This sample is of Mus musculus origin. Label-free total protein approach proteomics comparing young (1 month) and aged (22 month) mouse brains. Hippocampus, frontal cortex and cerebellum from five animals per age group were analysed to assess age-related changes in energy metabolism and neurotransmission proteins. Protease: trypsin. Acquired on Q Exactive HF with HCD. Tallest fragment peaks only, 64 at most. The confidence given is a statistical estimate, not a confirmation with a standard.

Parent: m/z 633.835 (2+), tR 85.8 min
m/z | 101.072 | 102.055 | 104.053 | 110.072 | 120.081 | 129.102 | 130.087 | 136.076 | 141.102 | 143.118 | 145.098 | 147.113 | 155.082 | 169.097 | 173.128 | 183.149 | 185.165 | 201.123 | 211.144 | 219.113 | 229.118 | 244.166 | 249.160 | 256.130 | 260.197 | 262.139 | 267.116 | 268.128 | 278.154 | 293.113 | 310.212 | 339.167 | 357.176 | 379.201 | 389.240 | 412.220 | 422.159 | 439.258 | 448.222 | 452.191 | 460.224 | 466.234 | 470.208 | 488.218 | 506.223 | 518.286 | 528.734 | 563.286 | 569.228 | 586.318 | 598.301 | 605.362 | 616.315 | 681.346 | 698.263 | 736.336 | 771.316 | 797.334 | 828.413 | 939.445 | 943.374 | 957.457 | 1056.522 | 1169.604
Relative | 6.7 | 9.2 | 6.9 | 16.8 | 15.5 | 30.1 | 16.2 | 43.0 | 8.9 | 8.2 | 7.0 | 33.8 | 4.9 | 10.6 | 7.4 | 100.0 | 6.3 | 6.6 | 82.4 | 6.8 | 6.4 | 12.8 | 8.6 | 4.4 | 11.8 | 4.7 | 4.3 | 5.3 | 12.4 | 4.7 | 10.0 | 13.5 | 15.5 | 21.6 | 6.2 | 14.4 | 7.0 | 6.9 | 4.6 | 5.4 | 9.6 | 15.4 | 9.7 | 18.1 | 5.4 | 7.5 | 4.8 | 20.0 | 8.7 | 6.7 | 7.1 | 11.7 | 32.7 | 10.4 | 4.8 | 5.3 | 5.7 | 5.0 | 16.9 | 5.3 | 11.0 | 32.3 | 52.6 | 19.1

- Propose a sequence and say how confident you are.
  PLVEFYEEIK
Estimated probability: 99%
Other contenders: none

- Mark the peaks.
  102.055 E immonium, 120.081 F immonium, 129.102 y1-H2O, 130.087 y1-NH3, 136.076 Y immonium, 147.113 y1, 183.149 a2, 201.123 int(VE-CO), 211.144 b2, 229.118 int(VE), 260.197 y2, 293.113 int(YE), 310.212 b3, 389.240 y3, 422.159 int(YEE), 439.258 b4, 518.286 y4, 569.228 int(EFYE), 586.318 b5, 681.346 y5, 828.413 y6, 939.445 y7-H2O, 957.457 y7, 1056.522 y8, 1169.604 y9